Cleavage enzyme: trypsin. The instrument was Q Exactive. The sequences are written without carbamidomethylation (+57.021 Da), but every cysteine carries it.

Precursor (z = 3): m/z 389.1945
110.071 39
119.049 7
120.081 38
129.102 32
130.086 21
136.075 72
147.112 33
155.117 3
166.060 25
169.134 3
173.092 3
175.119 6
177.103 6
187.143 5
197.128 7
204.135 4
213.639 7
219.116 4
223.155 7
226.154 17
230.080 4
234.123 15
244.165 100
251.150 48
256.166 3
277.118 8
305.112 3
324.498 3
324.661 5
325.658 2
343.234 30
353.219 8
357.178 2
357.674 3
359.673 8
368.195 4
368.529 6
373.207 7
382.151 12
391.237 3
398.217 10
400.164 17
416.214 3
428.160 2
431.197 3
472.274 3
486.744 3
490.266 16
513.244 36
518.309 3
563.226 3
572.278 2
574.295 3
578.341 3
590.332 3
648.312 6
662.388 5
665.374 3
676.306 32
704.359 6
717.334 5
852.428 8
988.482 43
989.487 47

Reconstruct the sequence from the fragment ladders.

The neutral mass of the precursor (m/z 389.1945, 3+) is 1164.562 Da.

The y-ion series, read from the C-terminus, with a start of 19.018 (water plus a proton):
y1 147.112: +128.094 = K
y2 244.165: +97.053 = P
y3 343.234: +99.069 = V
y4 490.266: +147.032 = M(+15.99)
What is left from the last y ion to MH+: 675.30 = a gap of unknown composition

b ladder as read from the N-terminus, with a proton (1.007) as the base:
b2 251.150: +250.143 = a gap that could be H + L/I
b3 398.217: +147.067 = F
b4 513.244: +115.027 = D
b5 676.306: +163.062 = Y

What the steps support is <250.143>FDYM(ox)VPK; they leave the rest open.

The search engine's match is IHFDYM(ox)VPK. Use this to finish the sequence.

250.143 = IH (calculated 250.143)
Peptide mass: 1164.564 Da (calculated).

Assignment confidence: 99%
Annotation:
* 110.071 = immonium H
* 120.081 = immonium F
* 129.102 = y1-H2O
* 130.086 = y1-NH3
* 136.075 = immonium Y
* 147.112 = y1
* 169.134 = int(VP-CO)
* 197.128 = int(VP)
* 223.155 = a2
* 226.154 = y2-H2O
* 244.165 = y2
* 251.150 = b2
* 343.234 = y3
* 398.217 = b3
* 490.266 = y4
* 513.244 = b4
* 563.226 = int(HFDY)
* 648.312 = a5
* 676.306 = b5
* 704.359 = y6-CH4SO
* 988.482 = y8-CH4SO
* 989.487 = y8-CH4SO M+1